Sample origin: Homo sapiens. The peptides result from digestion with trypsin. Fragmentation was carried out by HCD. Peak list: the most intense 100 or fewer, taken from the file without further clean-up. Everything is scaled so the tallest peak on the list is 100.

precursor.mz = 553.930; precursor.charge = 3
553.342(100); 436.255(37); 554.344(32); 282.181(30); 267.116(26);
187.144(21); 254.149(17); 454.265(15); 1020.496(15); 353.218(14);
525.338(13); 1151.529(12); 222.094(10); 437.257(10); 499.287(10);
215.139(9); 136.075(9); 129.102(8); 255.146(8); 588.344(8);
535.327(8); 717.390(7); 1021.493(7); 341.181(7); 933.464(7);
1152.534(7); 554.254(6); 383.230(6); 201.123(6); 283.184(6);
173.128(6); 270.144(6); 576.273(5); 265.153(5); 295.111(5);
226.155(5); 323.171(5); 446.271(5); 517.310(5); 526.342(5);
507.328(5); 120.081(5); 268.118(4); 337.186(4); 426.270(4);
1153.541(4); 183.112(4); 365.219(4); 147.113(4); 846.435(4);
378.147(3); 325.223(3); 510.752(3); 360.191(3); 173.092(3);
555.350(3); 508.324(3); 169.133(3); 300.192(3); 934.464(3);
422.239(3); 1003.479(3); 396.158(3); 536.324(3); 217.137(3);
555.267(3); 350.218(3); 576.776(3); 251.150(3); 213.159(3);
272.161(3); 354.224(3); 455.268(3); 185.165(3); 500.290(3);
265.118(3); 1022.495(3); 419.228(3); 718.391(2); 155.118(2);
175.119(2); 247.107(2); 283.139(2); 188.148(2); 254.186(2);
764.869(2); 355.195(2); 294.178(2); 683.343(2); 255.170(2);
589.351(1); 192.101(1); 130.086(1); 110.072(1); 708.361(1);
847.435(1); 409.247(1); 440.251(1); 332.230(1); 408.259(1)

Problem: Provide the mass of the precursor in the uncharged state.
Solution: Computed: 1658.768 Da. Method: (m/z − 1.00728) × 3.

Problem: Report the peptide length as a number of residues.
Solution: It has 15 residues.

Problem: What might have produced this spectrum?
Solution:
  MYTIMSSEEAANGKK: almost certain

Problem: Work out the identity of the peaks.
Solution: a2+ at 267.116, y10+ at 1020.496, y11+ at 1151.529, imm. Y at 136.075, y1-H2O+ at 129.102, y6+ at 588.344, y7+ at 717.390, y10+ isotope at 1021.493, y9+ at 933.464, y11+ isotope at 1152.534, y11++ at 576.273, b2+ at 295.111, y4+ at 446.271, y5+ at 517.310, a2+ isotope at 268.118, y11+ 2nd isotope at 1153.541, y1+ at 147.113, y8+ at 846.435, b3-H2O+ at 378.147, y10++ at 510.752, y9+ isotope at 934.464, y10-NH3+ at 1003.479, b3+ at 396.158, y11++ isotope at 576.776, y10+ 2nd isotope at 1022.495, y7+ isotope at 718.391, y14++ at 764.869, y13++ at 683.343, y6+ isotope at 589.351, y1-NH3+ at 130.086, y8+ isotope at 847.435, y3+ at 332.230

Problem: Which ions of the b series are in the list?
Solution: b2 and b3.

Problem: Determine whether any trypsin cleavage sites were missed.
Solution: 1, namely after K14.

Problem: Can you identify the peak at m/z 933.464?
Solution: The peak at m/z 933.464 is the ion y9+, which here means the last 9 residues (SEEAANGKK), charge 1+.